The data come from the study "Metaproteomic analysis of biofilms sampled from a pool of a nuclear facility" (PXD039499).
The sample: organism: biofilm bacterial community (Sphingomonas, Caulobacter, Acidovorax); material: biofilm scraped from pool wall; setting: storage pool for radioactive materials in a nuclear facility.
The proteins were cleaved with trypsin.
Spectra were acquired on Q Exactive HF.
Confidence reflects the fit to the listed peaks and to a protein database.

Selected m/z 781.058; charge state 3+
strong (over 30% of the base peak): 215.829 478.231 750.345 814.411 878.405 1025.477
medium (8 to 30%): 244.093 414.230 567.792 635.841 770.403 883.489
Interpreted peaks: {"478.231": "y(4)", "750.345": "y(7)", "878.405": "y(9)", "1025.477": "y(10)", "244.093": "b(2)", "770.403": "b(7)", "883.489": "b(8)", "814.411": "y(9)-CH4SO"}
Possible peptides:
#1 DQTKPVTLNATFFGAGTNPM[+15.9949]SK, 90%
Mods: oxidation on M20 | Molecular formula: C102H161N27O34S | Theoretical neutral mass: 2340.1420 Da | Share of listed intensity explained: 74% | Stretches of unproven order: D1-Q2, T3-T7, N9-F12, G14-A15, G16-N18, P19-K22